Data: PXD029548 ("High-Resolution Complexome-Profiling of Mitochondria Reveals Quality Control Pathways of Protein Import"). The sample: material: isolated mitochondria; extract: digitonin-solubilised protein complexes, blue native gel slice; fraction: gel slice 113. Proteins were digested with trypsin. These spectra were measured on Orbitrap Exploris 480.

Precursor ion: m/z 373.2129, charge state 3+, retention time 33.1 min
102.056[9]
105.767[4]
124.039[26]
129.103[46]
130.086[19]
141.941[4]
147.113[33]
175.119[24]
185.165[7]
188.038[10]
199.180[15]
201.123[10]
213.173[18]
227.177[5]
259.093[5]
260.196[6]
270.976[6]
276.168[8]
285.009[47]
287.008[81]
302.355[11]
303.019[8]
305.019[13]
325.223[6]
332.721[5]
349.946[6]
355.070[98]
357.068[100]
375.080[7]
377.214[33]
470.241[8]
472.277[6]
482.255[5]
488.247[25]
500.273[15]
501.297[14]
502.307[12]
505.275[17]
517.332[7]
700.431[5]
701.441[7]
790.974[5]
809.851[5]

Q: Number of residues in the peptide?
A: Length: 9 residues.

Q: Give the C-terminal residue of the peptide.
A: Residue: arginine (R).

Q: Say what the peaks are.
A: 175.119 is y1 +R; 276.168 is y2 +T; 377.214 is y3 +T; 505.275 is y4 +Q; 500.273 is b4; 488.247 is y4-NH3; 472.277 is a4; 102.056 is Imm-E

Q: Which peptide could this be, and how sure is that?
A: KIEEIQTTR (confidence 99%)

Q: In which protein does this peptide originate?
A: Glycerol-3-phosphate O-acyltransferase 2 (GPT2, P36148), residues 584 to 592.

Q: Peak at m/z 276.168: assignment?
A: m/z 276.168 represents y2, namely the last 2 residues (TR), charge 1+.